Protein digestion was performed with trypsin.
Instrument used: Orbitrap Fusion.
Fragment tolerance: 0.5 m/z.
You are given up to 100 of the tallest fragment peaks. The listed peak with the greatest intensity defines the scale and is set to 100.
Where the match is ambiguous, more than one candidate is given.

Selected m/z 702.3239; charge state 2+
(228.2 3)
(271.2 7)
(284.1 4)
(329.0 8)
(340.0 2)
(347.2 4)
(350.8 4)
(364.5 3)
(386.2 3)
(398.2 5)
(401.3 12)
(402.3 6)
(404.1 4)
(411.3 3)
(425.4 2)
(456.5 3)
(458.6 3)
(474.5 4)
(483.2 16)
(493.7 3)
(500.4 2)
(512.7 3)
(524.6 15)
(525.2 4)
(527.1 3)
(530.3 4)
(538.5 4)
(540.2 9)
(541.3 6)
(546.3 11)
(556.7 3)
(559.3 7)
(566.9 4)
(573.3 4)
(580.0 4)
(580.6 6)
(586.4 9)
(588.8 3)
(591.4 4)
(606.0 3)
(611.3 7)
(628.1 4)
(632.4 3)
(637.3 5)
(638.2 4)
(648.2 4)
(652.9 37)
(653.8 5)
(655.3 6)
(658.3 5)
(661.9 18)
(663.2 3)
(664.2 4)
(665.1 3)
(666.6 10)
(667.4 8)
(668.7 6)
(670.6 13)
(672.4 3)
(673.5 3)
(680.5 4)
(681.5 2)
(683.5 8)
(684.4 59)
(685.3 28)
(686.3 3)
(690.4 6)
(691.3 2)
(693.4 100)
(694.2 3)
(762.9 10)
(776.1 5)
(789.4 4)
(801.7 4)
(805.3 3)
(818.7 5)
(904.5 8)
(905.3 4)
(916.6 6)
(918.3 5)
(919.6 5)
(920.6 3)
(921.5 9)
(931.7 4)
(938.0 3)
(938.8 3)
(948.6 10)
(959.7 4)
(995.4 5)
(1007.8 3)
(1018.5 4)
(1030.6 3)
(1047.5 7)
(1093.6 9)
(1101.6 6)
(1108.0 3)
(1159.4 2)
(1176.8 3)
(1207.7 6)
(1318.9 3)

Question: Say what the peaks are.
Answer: [(228.2, "b2"), (340.0, "b3-NH3"), (386.2, "y4"), (401.3, "y8(2+)"), (483.2, "y5"), (524.6, "y10(2+)"), (540.2, "y6"), (586.4, "b5-NH3"), (637.3, "y7-NH3"), (693.4, "precursor-H2O(2+)"), (921.5, "b8"), (948.6, "y9"), (1018.5, "b9"), (1159.4, "y11-NH3")]

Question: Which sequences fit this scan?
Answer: {"QVEVM(+15.99)M(+15.99)NGPGPGR": "high, 99%"}

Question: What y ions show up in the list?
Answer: y4, y5, y6, y8, y9 and y10.

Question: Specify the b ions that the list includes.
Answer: b2, b8 and b9.